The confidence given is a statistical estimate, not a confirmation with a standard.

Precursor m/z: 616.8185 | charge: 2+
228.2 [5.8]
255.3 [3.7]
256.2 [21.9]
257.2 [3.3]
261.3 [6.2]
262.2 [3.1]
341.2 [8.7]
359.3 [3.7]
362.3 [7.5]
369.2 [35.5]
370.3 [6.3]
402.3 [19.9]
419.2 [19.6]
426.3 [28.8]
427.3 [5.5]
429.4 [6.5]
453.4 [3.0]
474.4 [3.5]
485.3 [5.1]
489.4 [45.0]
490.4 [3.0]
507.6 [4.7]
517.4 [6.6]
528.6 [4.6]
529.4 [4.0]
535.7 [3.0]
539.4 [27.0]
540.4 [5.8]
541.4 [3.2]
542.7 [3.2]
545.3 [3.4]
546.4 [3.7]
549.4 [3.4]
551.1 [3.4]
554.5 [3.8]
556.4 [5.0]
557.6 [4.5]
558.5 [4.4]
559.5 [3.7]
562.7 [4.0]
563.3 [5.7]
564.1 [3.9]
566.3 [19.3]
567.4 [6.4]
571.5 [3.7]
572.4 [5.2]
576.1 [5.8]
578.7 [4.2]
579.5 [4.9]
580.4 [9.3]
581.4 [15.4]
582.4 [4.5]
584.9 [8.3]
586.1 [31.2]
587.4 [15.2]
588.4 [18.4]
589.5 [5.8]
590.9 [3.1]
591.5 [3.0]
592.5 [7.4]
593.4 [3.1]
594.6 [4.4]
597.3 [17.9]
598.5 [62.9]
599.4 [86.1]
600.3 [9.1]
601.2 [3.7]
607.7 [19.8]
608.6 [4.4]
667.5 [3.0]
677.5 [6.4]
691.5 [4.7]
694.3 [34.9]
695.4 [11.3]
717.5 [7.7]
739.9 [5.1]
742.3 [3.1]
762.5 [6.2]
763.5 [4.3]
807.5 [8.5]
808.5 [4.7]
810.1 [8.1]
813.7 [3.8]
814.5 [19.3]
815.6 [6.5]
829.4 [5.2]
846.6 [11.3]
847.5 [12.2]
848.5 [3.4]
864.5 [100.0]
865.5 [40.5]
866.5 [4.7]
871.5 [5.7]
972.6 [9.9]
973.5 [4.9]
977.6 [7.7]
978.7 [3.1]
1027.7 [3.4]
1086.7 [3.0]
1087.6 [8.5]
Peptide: [+27.9949]-NIIGLQM[+15.9949]GTNK - probable
PTMs: formylation on the N-terminus and oxidation on M7 | Molecular formula: C51H89N15O18S | Theoretical neutral mass: 1231.6231 Da | Share of listed intensity explained: 52% | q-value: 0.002 | Neutral mass: 1231.622 Da | Order not shown by the fragments: N1-I2
Annotation:
228.2: a2+
256.2: b2+
261.3: y2+
341.2: a3+
362.3: y3+
369.2: b3+
370.3: b3+ iso1
402.3: y4-NH3+
419.2: y4+
426.3: b4+
427.3: b4+ iso1
489.4: y9++
539.4: b5+
540.4: b5+ iso1
566.3: y5+
567.4: y5+ iso1
607.7: precursor-H2O++
667.5: b6+
694.3: y6+
695.4: y6+ iso1
807.5: y7+
808.5: y7+ iso1
814.5: b7+
815.6: b7+ iso1
847.5: y8-NH3+
848.5: y8-NH3+ iso1
864.5: y8+
865.5: y8+ iso1
871.5: b8+
972.6: b9+
973.5: b9+ iso1
977.6: y9+
978.7: y9+ iso1
1086.7: b10+

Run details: The sample under study is from Homo sapiens. Experimental condition: material: carotid atherosclerotic plaque tissue; clinical group: carotid atherosclerosis; method: SDS-PAGE in-gel tryptic digest, label-free LC-MS/MS; fraction: gel band 15. The protease here was trypsin. Spectra were acquired by CID fragmentation. Fragment tolerance: 0.5 m/z.